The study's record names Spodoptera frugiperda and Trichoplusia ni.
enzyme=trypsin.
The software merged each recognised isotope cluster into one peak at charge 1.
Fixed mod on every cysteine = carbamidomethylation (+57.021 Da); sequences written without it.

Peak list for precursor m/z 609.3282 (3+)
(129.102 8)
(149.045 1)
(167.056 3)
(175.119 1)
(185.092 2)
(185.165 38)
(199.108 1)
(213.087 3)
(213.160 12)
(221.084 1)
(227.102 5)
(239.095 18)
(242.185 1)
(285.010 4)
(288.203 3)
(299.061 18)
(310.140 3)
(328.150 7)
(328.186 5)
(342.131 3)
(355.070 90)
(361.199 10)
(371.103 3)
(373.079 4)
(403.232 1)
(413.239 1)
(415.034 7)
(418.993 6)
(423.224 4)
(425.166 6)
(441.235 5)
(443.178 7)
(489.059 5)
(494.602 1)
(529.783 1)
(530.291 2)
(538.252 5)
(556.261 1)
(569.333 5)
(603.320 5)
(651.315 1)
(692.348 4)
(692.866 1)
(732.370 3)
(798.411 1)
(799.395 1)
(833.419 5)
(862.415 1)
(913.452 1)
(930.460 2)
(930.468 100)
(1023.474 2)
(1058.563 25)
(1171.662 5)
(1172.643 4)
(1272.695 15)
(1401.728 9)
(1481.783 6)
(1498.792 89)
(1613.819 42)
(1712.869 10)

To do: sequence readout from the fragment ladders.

From precursor m/z 609.3282 and charge 3+, the neutral mass comes to 1824.963 Da.

Reading the y ions from the C-terminus, with water plus a proton (19.018) as the start:
y1 175.119: +156.101 = R
y2 361.199: +186.080 = W
y4 603.320: +242.121 = tentatively E + L/I, or K + N, or N + Q, order unknown
y5 732.370: +129.050 = E
y6 833.419: +101.049 = T
y7 930.468: +97.049 = P
y8 1058.563: +128.095 = K
y10 1272.695: +214.132 = tentatively L/I + T, order unknown
y11 1401.728: +129.033 = E
y12 1498.792: +97.064 = P
y13 1613.819: +115.027 = D
From the final y ion to the full peptide (MH+): 212.15 = tentatively L/I + V, order unknown

b-ion ladder, read starting at the N-terminus, from a single proton (1.007):
b2 213.160: +212.153 = tentatively L/I + V, order unknown
b3 328.186: +115.026 = D

The steps fix (212.153 Da)DPE(214.132 Da)KPTE(242.121 Da)WR, where a mass stands for residues that they leave open.

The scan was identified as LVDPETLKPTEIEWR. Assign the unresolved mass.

- LV: calculated 212.152, observed 212.153
- TL: calculated 214.132, observed 214.132
- IE: calculated 242.127, observed 242.121
Whole peptide: calculated 1824.962 Da, measured 1824.963.

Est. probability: 0.99
Assigned peaks:
175.12  y1
185.09  DP-CO internal
185.17  a2
199.11  PT internal
213.09  DP internal
213.16  b2
227.10  PE internal
242.19  LK internal
310.14  PET-H2O internal
328.15  PET internal
328.19  b3
342.13  DPE internal
361.20  y2
441.24  PETL internal
443.18  DPET internal
529.78  y8(2+)
569.33  PETLK internal
603.32  y4
692.87  y11-NH3(2+)
732.37  y5
798.41  y13-H2O(2+)
833.42  y6
930.47  y7
1058.56  y8
1272.70  y10
1401.73  y11
1498.79  y12
1613.82  y13